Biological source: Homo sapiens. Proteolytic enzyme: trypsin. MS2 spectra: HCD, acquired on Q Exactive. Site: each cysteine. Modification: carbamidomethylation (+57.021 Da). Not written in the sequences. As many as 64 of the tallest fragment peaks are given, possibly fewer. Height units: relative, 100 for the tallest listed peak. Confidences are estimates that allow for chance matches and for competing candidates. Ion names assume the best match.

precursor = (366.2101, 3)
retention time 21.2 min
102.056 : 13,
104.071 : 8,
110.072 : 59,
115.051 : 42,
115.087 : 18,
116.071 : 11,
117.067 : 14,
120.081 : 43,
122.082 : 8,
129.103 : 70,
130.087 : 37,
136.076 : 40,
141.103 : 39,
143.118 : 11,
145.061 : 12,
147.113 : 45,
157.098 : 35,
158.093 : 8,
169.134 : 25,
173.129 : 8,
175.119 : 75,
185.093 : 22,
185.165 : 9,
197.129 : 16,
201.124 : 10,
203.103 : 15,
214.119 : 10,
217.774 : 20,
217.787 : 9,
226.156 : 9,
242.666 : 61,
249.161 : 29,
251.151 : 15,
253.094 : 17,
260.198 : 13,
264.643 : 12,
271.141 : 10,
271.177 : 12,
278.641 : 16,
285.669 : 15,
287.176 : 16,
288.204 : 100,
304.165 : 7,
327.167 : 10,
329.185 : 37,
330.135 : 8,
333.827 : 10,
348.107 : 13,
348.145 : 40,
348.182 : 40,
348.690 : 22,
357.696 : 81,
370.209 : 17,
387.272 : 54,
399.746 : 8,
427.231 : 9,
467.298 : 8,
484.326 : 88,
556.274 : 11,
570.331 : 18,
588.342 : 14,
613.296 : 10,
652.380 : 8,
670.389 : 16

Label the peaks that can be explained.
y1 +R	175.119
y2 +L	288.204
y3 +V	387.272
y4 +P	484.326
y4^2+	242.666
y6 +GE	670.389
b2 +SP	185.093
b3 +K(+114.04)	427.231
b3^2+	214.119
b5 +GE	613.296
y1-17	158.093
y2-17	271.177
y4-17	467.298
y6-18	652.380
a2	157.098
imm E	102.056

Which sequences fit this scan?
1. SPK(+114.04)GEPVLR [99%]

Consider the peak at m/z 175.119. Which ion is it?
What appears at m/z 175.119 is y1, namely the last residue (R), charge 1+.

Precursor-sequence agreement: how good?
Theoretical m/z 366.2085; mass error +4.4 ppm.

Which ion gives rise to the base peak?
That's y2 at m/z 288.204, in other words the last 2 residues (LR), charge 1+.

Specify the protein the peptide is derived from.
Copine-4 (CPNE4, Q96A23), residues 492 to 500.